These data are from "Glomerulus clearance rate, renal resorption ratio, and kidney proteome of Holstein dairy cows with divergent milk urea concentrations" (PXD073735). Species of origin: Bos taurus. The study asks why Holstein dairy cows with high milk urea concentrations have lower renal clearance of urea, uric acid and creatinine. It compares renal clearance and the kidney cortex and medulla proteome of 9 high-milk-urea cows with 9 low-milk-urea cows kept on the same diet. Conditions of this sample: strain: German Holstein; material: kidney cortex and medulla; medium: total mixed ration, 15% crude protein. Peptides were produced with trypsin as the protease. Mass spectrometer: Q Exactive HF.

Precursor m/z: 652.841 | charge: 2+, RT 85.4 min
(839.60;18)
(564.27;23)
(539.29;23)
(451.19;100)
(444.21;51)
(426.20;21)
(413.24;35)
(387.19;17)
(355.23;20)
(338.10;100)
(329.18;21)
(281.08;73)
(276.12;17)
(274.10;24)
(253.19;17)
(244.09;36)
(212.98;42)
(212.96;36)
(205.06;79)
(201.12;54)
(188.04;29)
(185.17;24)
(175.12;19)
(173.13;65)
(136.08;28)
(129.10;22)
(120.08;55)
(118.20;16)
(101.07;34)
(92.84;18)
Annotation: 281.08: y2, 338.10: y3, 451.19: y4, 564.27: y5, 201.12: b2, 329.18: b3, 444.21: b4, 274.10: y3-CH4SO, 387.19: y4-CH4SO, 426.20: b4-H2O, 539.29: b5-H2O, 173.13: a2, 205.06: GM(+15.99) internal, 244.09: QD internal, 355.23: AILG internal, 413.24: DIIA internal, 101.07: Imm-Q
Possible identities: {"SLQDIIAILGM(+15.99)D": "99%"}
Modifications: oxidation on M11
Elemental formula: C56H97N13O20S
Monoisotopic mass: 1303.6694 Da
Bond coverage: 7 of 11
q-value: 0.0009
Precursor neutral mass: 1303.667 Da
Peptide ends: one end was not made by the enzyme
Order not fixed by the main ion series: S1-L2, I5-A7, M11-D12